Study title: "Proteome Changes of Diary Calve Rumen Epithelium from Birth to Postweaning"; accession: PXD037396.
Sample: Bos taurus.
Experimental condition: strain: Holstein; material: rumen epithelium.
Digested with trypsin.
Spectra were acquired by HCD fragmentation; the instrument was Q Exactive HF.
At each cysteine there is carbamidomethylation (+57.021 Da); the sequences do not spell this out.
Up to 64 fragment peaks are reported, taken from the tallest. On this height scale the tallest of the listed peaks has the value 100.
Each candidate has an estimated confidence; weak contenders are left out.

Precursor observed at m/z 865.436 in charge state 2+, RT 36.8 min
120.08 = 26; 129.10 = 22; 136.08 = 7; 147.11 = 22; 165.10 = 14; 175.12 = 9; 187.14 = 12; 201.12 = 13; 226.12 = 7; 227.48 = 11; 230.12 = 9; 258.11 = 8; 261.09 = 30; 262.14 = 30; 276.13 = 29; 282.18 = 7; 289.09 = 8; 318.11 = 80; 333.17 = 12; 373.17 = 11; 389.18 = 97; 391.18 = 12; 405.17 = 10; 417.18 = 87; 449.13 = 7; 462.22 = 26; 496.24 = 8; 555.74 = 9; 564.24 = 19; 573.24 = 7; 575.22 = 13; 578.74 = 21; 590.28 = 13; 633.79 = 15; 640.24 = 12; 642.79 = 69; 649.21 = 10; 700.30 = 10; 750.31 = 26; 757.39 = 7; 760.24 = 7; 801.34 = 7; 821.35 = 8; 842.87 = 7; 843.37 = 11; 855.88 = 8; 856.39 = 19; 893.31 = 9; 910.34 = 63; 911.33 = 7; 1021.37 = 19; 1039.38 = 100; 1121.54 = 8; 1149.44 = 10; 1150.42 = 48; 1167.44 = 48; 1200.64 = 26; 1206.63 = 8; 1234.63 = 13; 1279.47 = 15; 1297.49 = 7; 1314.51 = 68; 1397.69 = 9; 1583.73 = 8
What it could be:
1) YRDVQVLCSLYGEK (confidence 90%)
PTMs: only the fixed ones | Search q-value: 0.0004 | From protein: Envoplakin (EVPL, E1B9N6) | Location: 611-624 | Taxon: Bos taurus | Precursor neutral mass: 1728.857 Da
Peak annotations: {"129.10": "y(1)-18", "136.08": "Y immonium", "147.11": "y(1)", "333.17": "y(3)", "496.24": "y(4)", "590.28": "y(10)-17(2+)", "856.39": "y(7)", "1121.54": "b(9)", "1206.63": "a(10)", "1234.63": "b(10)", "1397.69": "b(11)", "1583.73": "b(13)"}